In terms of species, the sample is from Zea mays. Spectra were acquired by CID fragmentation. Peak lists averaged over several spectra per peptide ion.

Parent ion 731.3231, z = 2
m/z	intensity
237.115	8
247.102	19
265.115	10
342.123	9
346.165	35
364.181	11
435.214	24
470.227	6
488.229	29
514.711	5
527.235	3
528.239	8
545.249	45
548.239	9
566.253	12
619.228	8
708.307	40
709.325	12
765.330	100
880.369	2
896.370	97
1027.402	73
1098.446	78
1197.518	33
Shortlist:
- YTVAMMGYGPEDK - 0.99
PTMs: none
Formula: C64H96N14O21S2
Intensity explained: 86%
Bonds covered: 8 of 12
Peak identities: 247.102 (b2-H2O), 265.115 (b2), 342.123 (internal-PED), 364.181 (b3), 435.214 (b4), 488.229 (y4), 527.235 (y5-H2O), 545.249 (y5), 566.253 (b5), 708.307 (y6), 765.330 (y7), 896.370 (y8), 1027.402 (y9), 1098.446 (y10), 1197.518 (y11)